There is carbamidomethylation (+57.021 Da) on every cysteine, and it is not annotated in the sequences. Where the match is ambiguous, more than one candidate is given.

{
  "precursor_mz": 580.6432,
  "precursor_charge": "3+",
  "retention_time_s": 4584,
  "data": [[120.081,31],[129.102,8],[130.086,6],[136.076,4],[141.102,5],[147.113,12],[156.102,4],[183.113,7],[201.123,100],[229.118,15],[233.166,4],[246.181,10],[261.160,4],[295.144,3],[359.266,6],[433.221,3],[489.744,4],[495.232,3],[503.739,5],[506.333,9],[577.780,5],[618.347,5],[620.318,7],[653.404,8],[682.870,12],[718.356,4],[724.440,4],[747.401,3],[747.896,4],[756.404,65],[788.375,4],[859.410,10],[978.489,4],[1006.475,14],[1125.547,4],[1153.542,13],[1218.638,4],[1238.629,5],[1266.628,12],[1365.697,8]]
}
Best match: DLFERGPSNAFFLVK, 99%
Molecular formula: C82H122N20O22
Intensity explained: 72%
Backbone bonds with an ion: 10 of 14
Protein match: Transcriptional enhancer factor TEF-3 (TEAD4, Q15561)
Protein positions: 283-297
Species: Homo sapiens
Residues the ladder does not order: D1-L2, R5-G6, P7-N9
Interpreted peaks: 147.113 y1, 246.181 y2, 359.266 y3, 506.333 y4, 653.404 y5, 724.440 y6, 618.347 y11^2+, 682.870 y12^2+, 756.404 y13^2+, 229.118 b2, 718.356 b6, 129.102 y1-H2O, 130.086 y1-NH3, 747.401 y13-H2O^2+, 747.896 y13-NH3^2+, 201.123 a2, 233.166 internal-LF-CO, 261.160 internal-LF, 295.144 internal-FF, 433.221 internal-FER, 120.081 Imm-F

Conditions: Derived from Homo sapiens. Digestion was done with trypsin. Peptides were fragmented with HCD.